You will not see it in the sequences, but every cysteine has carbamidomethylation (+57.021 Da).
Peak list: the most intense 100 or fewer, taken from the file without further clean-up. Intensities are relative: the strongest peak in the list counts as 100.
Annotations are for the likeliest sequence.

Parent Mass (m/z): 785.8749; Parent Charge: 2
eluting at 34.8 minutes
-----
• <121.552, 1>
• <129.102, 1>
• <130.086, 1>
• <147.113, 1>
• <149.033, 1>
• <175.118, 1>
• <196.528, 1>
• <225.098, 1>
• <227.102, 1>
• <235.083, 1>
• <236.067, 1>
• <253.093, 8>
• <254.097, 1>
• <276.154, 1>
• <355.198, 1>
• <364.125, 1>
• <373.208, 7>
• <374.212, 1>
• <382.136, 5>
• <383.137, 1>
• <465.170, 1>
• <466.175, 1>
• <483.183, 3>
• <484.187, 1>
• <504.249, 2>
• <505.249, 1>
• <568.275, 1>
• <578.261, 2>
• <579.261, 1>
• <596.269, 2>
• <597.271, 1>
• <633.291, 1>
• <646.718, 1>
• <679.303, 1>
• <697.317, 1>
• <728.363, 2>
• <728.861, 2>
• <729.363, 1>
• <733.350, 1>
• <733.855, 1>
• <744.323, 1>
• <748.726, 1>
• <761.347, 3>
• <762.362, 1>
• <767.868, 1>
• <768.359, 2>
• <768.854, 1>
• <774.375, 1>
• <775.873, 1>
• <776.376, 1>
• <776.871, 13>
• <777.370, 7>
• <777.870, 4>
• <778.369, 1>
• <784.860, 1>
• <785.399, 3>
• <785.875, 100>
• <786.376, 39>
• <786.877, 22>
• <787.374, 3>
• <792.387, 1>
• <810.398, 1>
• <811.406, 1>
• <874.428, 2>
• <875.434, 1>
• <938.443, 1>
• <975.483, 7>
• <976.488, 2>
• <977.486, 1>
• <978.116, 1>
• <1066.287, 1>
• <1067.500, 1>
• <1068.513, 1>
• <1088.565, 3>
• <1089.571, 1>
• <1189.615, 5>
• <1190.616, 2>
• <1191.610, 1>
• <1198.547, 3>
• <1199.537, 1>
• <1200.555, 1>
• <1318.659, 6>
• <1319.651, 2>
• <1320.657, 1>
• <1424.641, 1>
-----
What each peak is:
y1+ +K 147.113
y2+ +E 276.154
y3+ +P 373.208
y4+ +M 504.249
y5+ +E 633.291
y6+ +Q 761.347
y7+ +I 874.428
y8+ +T 975.483
y9+ +I 1088.565
y10+ +T 1189.615
y11+ +Q[Deamidated] 1318.659
y12++ +H 728.363
b2+ +DH 253.093
b3+ +Q[Deamidated] 382.136
b4+ +T 483.183
b5+ +I 596.269
b6+ +T 697.317
b7+ +I 810.398
b9+ +QE 1067.500
b10+ +M 1198.547
b12+ +PE 1424.641
y1-H2O+ 129.102
y1-NH3+ 130.086
y3-H2O+ 355.198
y6-NH3+ 744.323
b2-H2O+ 235.083
b3-H2O+ 364.125
b4-H2O+ 465.170
b5-H2O+ 578.261
b6-H2O+ 679.303
b7-H2O+ 792.387
a2+ 225.098
a5+ 568.275
precursor-H2O++ 776.871
precursor++ 785.875
internal PE 227.102
b2+ isotope 254.097
y3+ isotope 374.212
b3+ isotope 383.137
b4-H2O+ isotope 466.175
b4+ isotope 484.187
y4+ isotope 505.249
b5-H2O+ isotope 579.261
b5+ isotope 597.271
y12++ isotope 728.861
y12++ 2nd isotope 729.363
precursor-H2O++ isotope 777.370
precursor-H2O++ 2nd isotope 777.870
precursor-H2O++ 3rd isotope 778.369
precursor++ isotope 786.376
precursor++ 2nd isotope 786.877
precursor++ 3rd isotope 787.374
b7+ isotope 811.406
y7+ isotope 875.434
y8+ isotope 976.488
y8+ 2nd isotope 977.486
b9+ isotope 1068.513
y9+ isotope 1089.571
y10+ isotope 1190.616
y10+ 2nd isotope 1191.610
y11+ isotope 1319.651
y11+ 2nd isotope 1320.657
Hits: {"DHQ[Deamidated]TITIQEMPEK": "99%"}
Calculated mass: 1569.7345 Da; Explained intensity: 95%; Bond coverage: 12 of 12; Protein: DNA replication licensing factor MCM3 (MCM3, P25205); Taxon: Homo sapiens

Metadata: Sample source (organism): Homo sapiens. The proteins underwent trypsin digestion. Fragmentation method: HCD.